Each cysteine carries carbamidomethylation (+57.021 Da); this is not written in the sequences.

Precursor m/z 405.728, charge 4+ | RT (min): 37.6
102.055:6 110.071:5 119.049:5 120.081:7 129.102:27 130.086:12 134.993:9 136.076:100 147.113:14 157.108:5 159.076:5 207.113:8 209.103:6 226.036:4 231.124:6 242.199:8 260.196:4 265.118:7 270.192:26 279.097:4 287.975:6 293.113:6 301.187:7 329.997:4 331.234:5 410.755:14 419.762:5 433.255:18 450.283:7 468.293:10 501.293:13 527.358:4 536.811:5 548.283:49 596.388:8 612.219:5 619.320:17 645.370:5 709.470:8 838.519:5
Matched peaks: 136.076 = immonium Y; 548.283 = b4; 129.102 = y1-H2O; 270.192 = b2; 433.255 = b3; 619.320 = b5; 410.755 = y7-H2O²⁺; 147.113 = y1; 501.293 = y8²⁺; 130.086 = y1-NH3; 468.293 = y4; 242.199 = a2; 709.470 = y6; 596.388 = y5; 265.118 = internal-YE-CO; 450.283 = y4-H2O; 293.113 = internal-YE; 209.103 = internal-HA; 102.055 = immonium E; 838.519 = y7; 110.071 = immonium H; 331.234 = y3; 536.811 = y9²⁺; 419.762 = y7²⁺; 279.097 = internal-YD; 260.196 = y2
Peptide call: RLYDAYELKHALK
Probability correct: 99%
Modified residues: none; Elemental formula: C75H118N20O20; Intensity explained: 83%; Species: Homo sapiens; Precursor neutral mass: 1618.883 Da

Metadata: The sample was sourced from Homo sapiens. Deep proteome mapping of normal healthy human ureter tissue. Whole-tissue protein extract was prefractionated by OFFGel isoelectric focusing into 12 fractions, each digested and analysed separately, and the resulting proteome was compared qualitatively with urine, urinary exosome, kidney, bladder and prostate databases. The fragments were produced by HCD.